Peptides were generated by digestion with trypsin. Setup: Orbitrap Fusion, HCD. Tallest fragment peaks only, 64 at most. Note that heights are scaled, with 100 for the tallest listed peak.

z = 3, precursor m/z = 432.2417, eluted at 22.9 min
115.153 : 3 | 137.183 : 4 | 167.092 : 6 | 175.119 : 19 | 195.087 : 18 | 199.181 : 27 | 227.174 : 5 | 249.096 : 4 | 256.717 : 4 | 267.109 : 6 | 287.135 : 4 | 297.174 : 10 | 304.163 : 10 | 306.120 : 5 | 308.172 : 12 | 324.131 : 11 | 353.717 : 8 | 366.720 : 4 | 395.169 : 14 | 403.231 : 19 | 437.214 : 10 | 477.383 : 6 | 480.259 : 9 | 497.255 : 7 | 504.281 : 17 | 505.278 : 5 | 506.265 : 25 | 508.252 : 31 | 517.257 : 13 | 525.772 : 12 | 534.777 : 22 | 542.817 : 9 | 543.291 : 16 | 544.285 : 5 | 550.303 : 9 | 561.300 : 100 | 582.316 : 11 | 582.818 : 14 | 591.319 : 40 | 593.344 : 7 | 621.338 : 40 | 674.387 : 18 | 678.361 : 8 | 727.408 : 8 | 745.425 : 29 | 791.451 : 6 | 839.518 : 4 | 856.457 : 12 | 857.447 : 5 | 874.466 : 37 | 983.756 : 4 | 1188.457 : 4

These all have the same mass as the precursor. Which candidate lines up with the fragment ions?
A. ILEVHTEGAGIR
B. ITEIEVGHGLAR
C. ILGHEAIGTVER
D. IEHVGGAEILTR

ILGHEAIGTVER, option C. Ion types: b and y; matched: 4 for A, 2 for B, 15 for C and 2 for D.

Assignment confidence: 99%
Interpreted peaks:
y5: 561.300
b6: 621.338
y11^2: 591.319
y8: 874.466
y7: 745.425
a2: 199.181
y9^2: 506.265
y10^2: 534.777
y3: 403.231
y1: 175.119
GH internal: 195.087
y6: 674.387
y4: 504.281
y5-18: 543.291
GHEA internal: 395.169
y11-18^2 M+1: 582.818
LGH internal: 308.172
y8-18: 856.457
y10-18^2: 525.772
GHE internal: 324.131
y11-18^2: 582.316
LGHE internal: 437.214
y2: 304.163
b5: 550.303
y7-18: 727.408
y9-18^2: 497.255
a6: 593.344
GH-28 internal: 167.092
HE internal: 267.109
b8: 791.451
y8-17: 857.447
GHE-18 internal: 306.120
b2: 227.174
y2-17: 287.135